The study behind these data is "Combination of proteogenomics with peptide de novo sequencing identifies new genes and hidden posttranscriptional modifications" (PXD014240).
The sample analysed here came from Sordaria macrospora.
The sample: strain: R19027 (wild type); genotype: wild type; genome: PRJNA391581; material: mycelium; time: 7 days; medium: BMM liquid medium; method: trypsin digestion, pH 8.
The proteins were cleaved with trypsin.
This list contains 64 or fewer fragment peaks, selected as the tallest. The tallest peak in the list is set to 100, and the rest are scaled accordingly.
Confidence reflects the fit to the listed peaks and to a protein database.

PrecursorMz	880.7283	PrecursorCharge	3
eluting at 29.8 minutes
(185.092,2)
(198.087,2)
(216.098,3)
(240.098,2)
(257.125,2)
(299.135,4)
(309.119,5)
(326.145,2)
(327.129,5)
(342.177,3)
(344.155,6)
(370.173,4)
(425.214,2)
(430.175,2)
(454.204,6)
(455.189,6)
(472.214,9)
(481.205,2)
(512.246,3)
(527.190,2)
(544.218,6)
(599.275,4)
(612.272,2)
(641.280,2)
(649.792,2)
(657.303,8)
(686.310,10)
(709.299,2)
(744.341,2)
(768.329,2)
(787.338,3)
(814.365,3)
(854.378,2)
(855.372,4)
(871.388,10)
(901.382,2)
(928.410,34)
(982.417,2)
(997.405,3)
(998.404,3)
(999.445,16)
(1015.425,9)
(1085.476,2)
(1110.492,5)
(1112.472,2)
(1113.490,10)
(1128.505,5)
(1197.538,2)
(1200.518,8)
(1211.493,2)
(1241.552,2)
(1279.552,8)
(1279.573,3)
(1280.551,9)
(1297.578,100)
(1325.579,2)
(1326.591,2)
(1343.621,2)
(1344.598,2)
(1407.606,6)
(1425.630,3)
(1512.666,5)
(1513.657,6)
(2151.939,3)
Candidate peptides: {"QSQQPSMNNLSQPSNAGGQSSSSYR": "confident"}
Modifications: none
Elemental formula: C104H166N36O43S
Mass error: +0.0 ppm
Backbone bonds with an ion: 19 of 24
From protein: S-adenosylmethionine-dependent methyltransferase-like protein (SMACR_01917, A0A8S8ZDW9)
Location: 35-59
Neutral mass: 2639.163 Da
Order not shown by the fragments: Q1-S2, P5-M7, S23-R25
Identified fragments:
int(PS)	185.092
b2-H2O+	198.087
b2+	216.098
int(QQ)	257.125
int(PSN)	299.135
b3-H2O+	326.145
b3-NH3+	327.129
int(NNL)	342.177
b3+	344.155
int(PSNA)	370.173
y3+	425.214
int(PSMN)	430.175
b4-H2O+	454.204
b4-NH3+	455.189
b4+	472.214
y4+	512.246
int(PSMNN)	544.218
y5+	599.275
int(PSMNNL)	657.303
y6+	686.310
b7+	787.338
y7+	814.365
y8+	871.388
b8+	901.382
y9+	928.410
y10-NH3+	982.417
b9-H2O+	997.405
b9-NH3+	998.404
y10+	999.445
b9+	1015.425
b10-H2O+	1110.492
y11+	1113.490
b10+	1128.505
b11-H2O+	1197.538
y12+	1200.518
y13-H2O+	1279.573
y13-NH3+	1280.551
y13+	1297.578
b12-H2O+	1325.579
b12-H2O+ M+1	1326.591
y14+	1425.630
y15+	1512.666
y15+ M+1	1513.657
y21-NH3+	2151.939